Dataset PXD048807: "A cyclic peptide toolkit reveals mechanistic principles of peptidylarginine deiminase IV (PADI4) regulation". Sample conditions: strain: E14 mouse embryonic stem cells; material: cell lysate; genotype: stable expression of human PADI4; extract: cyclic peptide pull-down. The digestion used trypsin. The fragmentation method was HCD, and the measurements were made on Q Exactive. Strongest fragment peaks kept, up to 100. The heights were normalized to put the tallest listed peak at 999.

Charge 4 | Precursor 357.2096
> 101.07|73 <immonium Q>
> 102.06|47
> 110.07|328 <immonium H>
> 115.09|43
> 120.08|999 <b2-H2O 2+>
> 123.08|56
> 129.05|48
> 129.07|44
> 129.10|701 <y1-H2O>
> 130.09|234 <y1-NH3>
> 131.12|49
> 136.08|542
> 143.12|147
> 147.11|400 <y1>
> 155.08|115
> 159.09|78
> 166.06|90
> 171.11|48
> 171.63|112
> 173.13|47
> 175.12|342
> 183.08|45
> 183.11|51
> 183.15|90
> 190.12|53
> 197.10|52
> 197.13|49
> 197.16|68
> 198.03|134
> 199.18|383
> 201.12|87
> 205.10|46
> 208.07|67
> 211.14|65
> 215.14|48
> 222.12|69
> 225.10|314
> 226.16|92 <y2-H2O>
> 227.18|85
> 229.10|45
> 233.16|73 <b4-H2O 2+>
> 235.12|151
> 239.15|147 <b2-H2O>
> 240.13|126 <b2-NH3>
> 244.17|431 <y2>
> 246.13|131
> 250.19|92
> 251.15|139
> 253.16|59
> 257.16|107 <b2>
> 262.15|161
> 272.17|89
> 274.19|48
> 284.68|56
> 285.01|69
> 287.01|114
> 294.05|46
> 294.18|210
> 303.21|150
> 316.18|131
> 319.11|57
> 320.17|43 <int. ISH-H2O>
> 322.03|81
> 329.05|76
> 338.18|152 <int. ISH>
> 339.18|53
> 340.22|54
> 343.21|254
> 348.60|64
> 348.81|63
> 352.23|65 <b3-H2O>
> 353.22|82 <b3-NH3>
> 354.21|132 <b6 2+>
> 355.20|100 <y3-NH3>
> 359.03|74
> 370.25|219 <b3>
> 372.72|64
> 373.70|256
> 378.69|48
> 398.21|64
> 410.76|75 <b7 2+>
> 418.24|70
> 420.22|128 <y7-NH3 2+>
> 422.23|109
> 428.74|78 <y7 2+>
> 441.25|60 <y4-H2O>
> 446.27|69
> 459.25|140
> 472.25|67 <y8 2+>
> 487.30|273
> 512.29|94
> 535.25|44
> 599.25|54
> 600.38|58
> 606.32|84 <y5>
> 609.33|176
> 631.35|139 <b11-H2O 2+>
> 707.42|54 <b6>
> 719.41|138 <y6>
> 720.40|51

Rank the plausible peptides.
KQIISHLFSQPK 99%

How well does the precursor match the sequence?
By calculation the m/z is 357.2108, which means an error of -3.3 ppm.

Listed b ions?
b2, b3, b6 and b7.

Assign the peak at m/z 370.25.
You are looking at b3 at m/z 370.25, which corresponds to the first 3 residues (KQI), charge 1+.